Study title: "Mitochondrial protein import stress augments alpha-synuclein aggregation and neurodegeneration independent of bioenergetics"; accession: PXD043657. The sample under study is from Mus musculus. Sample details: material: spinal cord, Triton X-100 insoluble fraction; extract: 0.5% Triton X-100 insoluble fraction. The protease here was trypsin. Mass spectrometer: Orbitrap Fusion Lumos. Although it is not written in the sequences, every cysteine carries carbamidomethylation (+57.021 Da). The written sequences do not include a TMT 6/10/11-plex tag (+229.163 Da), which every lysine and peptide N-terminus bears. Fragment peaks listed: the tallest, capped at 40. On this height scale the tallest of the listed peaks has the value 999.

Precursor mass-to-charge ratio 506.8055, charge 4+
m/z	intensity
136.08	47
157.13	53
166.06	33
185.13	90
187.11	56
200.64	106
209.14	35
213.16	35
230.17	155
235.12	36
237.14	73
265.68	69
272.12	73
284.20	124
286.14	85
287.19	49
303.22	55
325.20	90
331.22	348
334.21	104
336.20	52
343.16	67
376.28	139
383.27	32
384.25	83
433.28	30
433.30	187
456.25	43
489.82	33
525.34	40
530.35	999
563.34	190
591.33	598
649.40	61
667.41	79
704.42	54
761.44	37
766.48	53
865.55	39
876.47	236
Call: TPYLGDVAIVVHPGK, 0.99
Calculated mass: 2023.1872 Da
Error: +2.8 ppm
Intensity explained: 90%
Backbone bonds with an ion: 13 of 14
Protein: Dihydropyrimidinase-related protein 5 (Dpysl5, Q9EQF6)
Protein's organism: Mus musculus
Peaks accounted for:
136.08	47	imm(Y)
157.13	53	internal AI-CO
166.06	33	unknown
185.13	90	internal AI
187.11	56	unknown
200.64	106	unknown
209.14	35	internal VH-CO
213.16	35	internal IV
230.17	155	cleaved tag
235.12	36	internal HP
237.14	73	internal VH
265.68	69	y3 2+
272.12	73	internal GDV
284.20	124	internal VAI
286.14	85	internal LGD
287.19	49	unknown
303.22	55	a1
325.20	90	unknown
331.22	348	b1
334.21	104	y4 2+
336.20	52	internal VVH
343.16	67	internal GDVA
376.28	139	y1
383.27	32	internal VAIV
384.25	83	unknown
433.28	30	y6 2+
433.30	187	y2
456.25	43	unknown
489.82	33	y7 2+
525.34	40	y8 2+
530.35	999	y3
563.34	190	a3
591.33	598	b3
649.40	61	y4-H2O
667.41	79	y4
704.42	54	b4
761.44	37	b5
766.48	53	y5
865.55	39	y6
876.47	236	b6